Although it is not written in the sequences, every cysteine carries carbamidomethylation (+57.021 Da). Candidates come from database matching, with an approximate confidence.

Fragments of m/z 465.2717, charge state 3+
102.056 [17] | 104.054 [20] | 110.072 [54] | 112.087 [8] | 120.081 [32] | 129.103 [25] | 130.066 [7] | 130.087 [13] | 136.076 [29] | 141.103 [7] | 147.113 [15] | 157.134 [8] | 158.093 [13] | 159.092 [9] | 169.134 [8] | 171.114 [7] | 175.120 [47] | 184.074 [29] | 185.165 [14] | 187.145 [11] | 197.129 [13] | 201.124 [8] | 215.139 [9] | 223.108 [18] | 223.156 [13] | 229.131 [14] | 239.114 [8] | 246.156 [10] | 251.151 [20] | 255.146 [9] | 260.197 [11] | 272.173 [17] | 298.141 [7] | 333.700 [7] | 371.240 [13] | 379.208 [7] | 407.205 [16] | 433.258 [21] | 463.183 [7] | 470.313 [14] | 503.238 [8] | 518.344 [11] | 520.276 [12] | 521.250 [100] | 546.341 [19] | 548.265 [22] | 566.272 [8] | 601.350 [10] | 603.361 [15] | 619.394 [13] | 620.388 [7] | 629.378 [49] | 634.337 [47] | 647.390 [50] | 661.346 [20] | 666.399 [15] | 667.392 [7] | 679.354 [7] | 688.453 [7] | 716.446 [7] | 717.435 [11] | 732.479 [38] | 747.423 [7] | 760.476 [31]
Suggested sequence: RLYITILGSMAR
P(correct): 0.99
PTMs: none | Calculated monoisotopic mass: 1392.7911 Da | Precursor error: +1.5 ppm | Cleavages seen: 7 of 11 | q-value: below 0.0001 | Protein match: Cullin binding protein CanA (NCU08875, V5IKW9)
Assigned peaks:
mz,ion
104.054,imm M
112.087,imm R-17
136.076,imm Y
158.093,y1-17
171.114,int(LG)
175.120,y1
187.145,int(IT-28)
197.129,int(IT-18)
215.139,int(IT)
229.131,y2-17
246.156,y2
433.258,b3
503.238,y5-18
518.344,a4
521.250,y5
546.341,b4
601.350,b11-18(2+)
619.394,a5
629.378,b5-18
634.337,y6
647.390,b5
732.479,a6
747.423,y7
760.476,b6

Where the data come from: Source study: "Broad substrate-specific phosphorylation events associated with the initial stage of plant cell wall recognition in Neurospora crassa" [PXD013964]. The specimen is from Neurospora crassa. The digestion used trypsin. Acquisition was done on Q Exactive.